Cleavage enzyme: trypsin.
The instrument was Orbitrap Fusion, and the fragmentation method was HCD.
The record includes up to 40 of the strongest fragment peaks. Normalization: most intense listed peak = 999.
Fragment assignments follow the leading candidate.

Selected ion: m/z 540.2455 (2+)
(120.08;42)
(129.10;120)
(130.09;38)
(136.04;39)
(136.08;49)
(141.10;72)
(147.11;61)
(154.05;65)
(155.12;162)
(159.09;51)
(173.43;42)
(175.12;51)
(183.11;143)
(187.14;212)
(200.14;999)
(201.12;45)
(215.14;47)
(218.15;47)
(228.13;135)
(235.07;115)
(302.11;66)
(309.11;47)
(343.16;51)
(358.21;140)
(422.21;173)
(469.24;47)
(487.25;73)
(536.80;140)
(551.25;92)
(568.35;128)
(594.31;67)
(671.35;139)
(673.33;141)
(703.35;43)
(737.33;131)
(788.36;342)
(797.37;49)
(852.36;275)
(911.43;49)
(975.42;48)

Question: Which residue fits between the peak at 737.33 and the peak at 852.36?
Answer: gap=115.03; residue=aspartate (D); residue mass=115.03

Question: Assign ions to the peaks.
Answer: y1-H2O (129.10) | y1-NH3 (130.09) | y1 (147.11) | W immonium (159.09) | a2 (200.14) | y2-NH3 (201.12) | y2 (218.15) | b2 (228.13) | int. DW (302.11) | b3 (343.16) | y4-CH4SO (358.21) | y4 (422.21) | y5-CH4SO (487.25) | y5 (551.25) | y6-CH4SO (673.33) | y6 (737.33) | y7-CH4SO (788.36) | y7 (852.36)

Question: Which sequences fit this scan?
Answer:
* NIDWEGM(+15.99)AK (confidence 0.99)